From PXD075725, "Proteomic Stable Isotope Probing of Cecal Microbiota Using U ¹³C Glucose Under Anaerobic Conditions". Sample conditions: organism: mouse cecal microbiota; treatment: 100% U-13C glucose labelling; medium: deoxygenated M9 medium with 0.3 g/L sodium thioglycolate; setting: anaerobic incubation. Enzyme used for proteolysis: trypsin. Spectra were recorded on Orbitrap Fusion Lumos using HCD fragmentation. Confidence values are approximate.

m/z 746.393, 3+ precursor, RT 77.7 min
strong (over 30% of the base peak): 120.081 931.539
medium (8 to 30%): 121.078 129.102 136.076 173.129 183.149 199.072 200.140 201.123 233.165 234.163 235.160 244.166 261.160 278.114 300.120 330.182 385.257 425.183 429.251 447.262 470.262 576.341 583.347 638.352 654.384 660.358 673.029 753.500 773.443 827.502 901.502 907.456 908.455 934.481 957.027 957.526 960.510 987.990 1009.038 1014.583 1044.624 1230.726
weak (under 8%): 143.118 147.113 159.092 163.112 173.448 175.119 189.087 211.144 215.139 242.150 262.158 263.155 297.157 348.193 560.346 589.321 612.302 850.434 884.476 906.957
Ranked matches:
1. TSSTGTIFGSVNALQIAEALEK: 80%
2. TSSTGTIFGSVNAIQIAEALEK: 10%
Mass alone cannot separate the I and L versions.
Neutral mass: 2236.157 Da
Fragment ions (top candidate):
imm. F	120.081
y1-H2O+	129.102
y1+	147.113
b2+	189.087
y5+	589.321
y6+	660.358
y7+	773.443
y8-NH3+	884.476
y8+	901.502
y9+	1014.583